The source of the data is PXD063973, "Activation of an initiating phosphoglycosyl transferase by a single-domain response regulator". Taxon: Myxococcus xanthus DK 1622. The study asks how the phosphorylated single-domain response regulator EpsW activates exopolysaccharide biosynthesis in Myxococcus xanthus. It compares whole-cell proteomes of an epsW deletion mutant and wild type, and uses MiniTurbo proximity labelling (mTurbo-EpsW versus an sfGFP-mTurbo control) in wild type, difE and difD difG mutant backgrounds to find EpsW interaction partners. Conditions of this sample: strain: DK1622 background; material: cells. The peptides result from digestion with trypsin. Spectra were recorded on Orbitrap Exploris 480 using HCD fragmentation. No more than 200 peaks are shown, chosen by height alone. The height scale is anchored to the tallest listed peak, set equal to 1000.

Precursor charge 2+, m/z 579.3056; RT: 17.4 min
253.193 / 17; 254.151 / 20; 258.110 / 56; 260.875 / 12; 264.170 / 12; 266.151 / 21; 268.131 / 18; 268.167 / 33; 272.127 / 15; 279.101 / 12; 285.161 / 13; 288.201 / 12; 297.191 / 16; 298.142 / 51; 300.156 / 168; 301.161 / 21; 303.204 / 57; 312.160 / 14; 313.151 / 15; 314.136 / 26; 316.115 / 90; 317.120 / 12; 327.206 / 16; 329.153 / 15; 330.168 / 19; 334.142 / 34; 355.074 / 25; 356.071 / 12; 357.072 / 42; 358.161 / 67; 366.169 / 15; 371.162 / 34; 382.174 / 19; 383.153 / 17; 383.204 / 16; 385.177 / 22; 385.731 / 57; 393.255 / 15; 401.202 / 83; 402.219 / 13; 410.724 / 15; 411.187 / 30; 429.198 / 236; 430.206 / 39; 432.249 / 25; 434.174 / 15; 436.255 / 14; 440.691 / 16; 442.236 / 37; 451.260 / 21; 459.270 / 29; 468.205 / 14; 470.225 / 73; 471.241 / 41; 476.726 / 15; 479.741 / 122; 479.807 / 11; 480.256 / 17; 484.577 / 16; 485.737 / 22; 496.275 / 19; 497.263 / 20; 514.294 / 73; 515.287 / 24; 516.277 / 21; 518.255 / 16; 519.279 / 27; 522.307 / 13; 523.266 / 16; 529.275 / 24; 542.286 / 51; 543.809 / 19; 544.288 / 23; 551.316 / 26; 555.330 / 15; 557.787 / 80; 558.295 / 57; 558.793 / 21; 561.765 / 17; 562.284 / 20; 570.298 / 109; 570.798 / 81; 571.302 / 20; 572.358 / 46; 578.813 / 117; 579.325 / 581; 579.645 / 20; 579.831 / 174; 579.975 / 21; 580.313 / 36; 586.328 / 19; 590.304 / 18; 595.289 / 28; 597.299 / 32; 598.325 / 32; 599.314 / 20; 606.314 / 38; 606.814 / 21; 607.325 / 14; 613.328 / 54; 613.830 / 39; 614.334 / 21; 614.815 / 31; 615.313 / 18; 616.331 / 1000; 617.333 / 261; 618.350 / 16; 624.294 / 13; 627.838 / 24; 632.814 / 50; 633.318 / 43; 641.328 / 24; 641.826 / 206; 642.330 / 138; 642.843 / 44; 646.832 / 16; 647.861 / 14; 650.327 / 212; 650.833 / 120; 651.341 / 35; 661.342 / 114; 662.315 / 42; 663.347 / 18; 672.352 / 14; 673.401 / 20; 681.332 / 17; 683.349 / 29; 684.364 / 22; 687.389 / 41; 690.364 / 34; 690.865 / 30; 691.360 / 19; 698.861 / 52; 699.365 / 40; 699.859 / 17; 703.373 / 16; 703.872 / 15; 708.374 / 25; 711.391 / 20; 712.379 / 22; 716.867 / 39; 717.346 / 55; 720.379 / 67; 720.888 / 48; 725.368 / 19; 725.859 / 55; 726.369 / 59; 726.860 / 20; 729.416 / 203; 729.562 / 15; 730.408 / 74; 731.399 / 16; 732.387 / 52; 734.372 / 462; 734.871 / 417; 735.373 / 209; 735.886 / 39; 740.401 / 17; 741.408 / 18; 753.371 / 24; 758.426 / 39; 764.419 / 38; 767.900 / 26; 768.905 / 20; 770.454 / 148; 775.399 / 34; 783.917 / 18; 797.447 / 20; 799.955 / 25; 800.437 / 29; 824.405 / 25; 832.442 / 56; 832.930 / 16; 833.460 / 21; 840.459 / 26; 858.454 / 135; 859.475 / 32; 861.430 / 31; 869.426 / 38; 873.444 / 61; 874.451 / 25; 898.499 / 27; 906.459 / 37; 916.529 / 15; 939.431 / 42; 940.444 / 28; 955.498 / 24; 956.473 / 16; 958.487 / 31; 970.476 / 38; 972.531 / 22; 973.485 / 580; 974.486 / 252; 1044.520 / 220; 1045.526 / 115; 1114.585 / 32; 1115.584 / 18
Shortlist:
* LADEIPSEGVK [99%]
Formula: C50H84N12O19 | Calculated monoisotopic mass: 1156.5976 Da | Explained intensity: 36% | Cleavages seen: 8 of 10 | Protein: Penicillin-binding protein 1A (MXAN_5911, Q1CZX5) | Protein's organism: Myxococcus xanthus
Marked peaks: 300.156 -> b3; 301.161 -> b3 iso1; 303.204 -> y3; 314.136 -> internal-PSE; 316.115 -> internal-ADE; 317.120 -> internal-ADE iso1; 358.161 -> internal-DEI; 401.202 -> a4; 411.187 -> b4-H2O; 429.198 -> b4; 432.249 -> y4; 470.225 -> internal-PSEGV; 519.279 -> y5; 542.286 -> b5; 570.298 -> p-H2O²⁺; 570.798 -> p-H2O²⁺ iso1; 571.302 -> p-H2O²⁺ iso2; 598.325 -> y6-H2O; 616.331 -> y6; 617.333 -> y6 iso1; 726.369 -> b7; 729.416 -> y7; 858.454 -> y8; 973.485 -> y9; 974.486 -> y9 iso1; 1044.520 -> y10; 1045.526 -> y10 iso1